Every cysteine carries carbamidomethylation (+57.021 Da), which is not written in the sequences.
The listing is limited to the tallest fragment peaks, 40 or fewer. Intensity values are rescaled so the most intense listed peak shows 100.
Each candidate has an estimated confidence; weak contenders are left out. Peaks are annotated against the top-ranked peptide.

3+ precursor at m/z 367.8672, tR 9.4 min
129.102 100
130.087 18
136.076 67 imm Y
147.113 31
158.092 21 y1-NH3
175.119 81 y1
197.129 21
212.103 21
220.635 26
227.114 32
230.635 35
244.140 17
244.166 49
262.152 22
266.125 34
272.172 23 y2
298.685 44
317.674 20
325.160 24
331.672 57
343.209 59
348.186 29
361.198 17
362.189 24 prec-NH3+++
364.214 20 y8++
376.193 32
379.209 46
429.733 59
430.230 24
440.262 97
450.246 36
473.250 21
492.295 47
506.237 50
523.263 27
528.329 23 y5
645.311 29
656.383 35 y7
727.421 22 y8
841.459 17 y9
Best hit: YPNAGAGAKPR
Posterior probability: 85%
Lower-ranked matches: SRFDRPPAR, 10%
Mods: none; Theoretical neutral mass: 1100.5727 Da; Mass error: +6.4 ppm; Explained intensity: 23%; Taxon: Mus musculus; Measured neutral mass: 1100.580 Da

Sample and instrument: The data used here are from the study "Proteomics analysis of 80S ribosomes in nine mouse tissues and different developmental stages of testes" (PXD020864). This sample is of Mus musculus origin. Recorded for this sample: material: kidney; time: adult; extract: 80S ribosome (monosome) proteins. Digestion enzyme: trypsin. Fragment spectra were generated by HCD and measured on Orbitrap Fusion Lumos.